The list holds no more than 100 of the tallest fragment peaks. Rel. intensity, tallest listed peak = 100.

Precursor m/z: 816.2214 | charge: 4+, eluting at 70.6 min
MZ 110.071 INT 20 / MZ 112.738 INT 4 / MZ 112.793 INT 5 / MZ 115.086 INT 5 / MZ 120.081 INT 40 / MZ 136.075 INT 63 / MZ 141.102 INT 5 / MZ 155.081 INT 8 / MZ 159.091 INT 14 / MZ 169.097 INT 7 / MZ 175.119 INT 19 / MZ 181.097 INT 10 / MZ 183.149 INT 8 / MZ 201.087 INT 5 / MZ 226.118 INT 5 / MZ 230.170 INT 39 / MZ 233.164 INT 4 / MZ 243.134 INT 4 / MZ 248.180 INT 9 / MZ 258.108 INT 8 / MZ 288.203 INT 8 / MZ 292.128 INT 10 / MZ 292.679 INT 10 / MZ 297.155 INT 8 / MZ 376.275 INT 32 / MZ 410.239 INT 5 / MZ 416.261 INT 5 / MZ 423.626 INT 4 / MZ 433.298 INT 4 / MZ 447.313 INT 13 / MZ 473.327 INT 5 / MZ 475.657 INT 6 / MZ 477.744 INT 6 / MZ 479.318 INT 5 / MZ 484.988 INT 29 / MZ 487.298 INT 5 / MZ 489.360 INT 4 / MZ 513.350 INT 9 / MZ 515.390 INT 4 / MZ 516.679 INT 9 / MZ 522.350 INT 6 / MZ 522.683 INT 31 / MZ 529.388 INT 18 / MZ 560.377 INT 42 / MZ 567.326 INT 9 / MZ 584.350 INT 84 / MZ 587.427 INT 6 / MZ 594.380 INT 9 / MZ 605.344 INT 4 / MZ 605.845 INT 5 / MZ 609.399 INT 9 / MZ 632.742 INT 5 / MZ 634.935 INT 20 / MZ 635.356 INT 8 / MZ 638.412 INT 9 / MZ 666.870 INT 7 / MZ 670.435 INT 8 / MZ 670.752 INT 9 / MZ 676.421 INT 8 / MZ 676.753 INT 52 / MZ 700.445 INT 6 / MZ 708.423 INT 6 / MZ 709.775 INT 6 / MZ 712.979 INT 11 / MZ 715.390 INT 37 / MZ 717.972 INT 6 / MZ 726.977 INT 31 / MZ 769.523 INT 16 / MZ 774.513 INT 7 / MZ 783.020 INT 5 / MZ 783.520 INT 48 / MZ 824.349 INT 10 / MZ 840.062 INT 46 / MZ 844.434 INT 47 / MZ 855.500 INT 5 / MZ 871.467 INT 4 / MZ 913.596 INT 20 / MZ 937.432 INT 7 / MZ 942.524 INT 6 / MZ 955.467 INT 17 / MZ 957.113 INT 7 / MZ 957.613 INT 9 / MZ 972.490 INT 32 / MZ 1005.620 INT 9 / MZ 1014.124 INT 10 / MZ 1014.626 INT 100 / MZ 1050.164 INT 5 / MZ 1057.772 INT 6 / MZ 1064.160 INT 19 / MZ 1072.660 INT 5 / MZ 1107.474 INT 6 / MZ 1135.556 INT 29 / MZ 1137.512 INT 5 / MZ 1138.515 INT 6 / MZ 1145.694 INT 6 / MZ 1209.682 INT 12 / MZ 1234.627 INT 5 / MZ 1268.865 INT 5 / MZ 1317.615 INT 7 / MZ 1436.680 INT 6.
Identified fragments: [(120.08, "imm. F"), (136.08, "imm. Y"), (141.10, "internal PA-CO"), (169.10, "internal PA"), (175.12, "y1"), (230.17, "whole tag"), (258.11, "internal QE"), (288.20, "y2"), (292.13, "internal YQ"), (292.68, "y5^2+"), (297.16, "internal PAQ"), (410.24, "internal PAQL"), (416.26, "y3"), (423.63, "b5^3+"), (477.74, "y8-H2O^2+"), (484.99, "b7^3+"), (487.30, "y4"), (522.68, "b8^3+"), (529.39, "b3^2+"), (560.38, "b9^3+"), (567.33, "y5-NH3"), (584.35, "y5"), (587.43, "b1"), (609.40, "b10^3+"), (634.94, "b5^2+"), (638.41, "b11^3+"), (676.75, "b12^3+"), (709.78, "b13^3+"), (715.39, "y6"), (717.97, "b7-H2O^2+"), (726.98, "b7^2+"), (774.51, "b8-H2O^2+"), (783.52, "b8^2+"), (840.06, "b9^2+"), (844.43, "y7"), (913.60, "b10^2+"), (955.47, "y8-NH3"), (957.11, "b11^2+"), (957.61, "b11^2+ iso1"), (972.49, "y8"), (1005.62, "b12-H2O^2+"), (1014.63, "b12^2+"), (1057.77, "b3"), (1064.16, "b13^2+"), (1135.56, "y9"), (1145.69, "b14^2+"), (1234.63, "y10"), (1268.87, "b5"), (1436.68, "y12")]
Peptide: [TMT6plex]-K[TMT6plex]LK[TMT6plex]PNPSLLFSDVYQEMPAQLR
Match probability: 0.99
Formula: C141[13C]12H248N33[15N]3O39S; Backbone bonds with an ion: 18 of 21; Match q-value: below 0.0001; Protein's organism: Mus musculus; Observed mass: 3260.856 Da; Residues whose order the peaks leave open: L2-K3, P4-N5, P6-S7

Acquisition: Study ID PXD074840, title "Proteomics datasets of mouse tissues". The sample is from Mus musculus. Sample details: strain: C57BL/6N; sex: male and female mixed in TMT set. Digestion enzyme: trypsin. The instrument was Orbitrap Exploris 240, and the fragmentation method was HCD.